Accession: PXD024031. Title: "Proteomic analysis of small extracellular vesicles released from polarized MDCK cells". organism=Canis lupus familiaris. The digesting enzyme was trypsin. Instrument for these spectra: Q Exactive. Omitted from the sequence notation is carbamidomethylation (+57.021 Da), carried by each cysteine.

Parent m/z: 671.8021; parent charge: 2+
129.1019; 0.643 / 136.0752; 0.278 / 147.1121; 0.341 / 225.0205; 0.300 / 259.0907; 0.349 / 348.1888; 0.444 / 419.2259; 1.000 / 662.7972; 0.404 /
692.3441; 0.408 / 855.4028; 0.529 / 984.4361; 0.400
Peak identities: 147.11 is y1; 348.19 is y3; 419.23 is y4; 692.34 is y6; 855.40 is y7; 984.44 is y8; 129.10 is y1-H2O; 662.80 is p-H2O^2; 259.09 is int(EE); 136.08 is immonium Y
Matches:
#1 QTEEYCLASNK | confident, 99%
Modified residues: only the fixed ones | Precursor mass error: +1.9 ppm | Explained intensity: 94% | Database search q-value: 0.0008 | Protein: Kunitz-type protease inhibitor 1 (SPINT1, A0A8C0P693) | Protein positions: 272-282 | Measured neutral mass: 1341.590 Da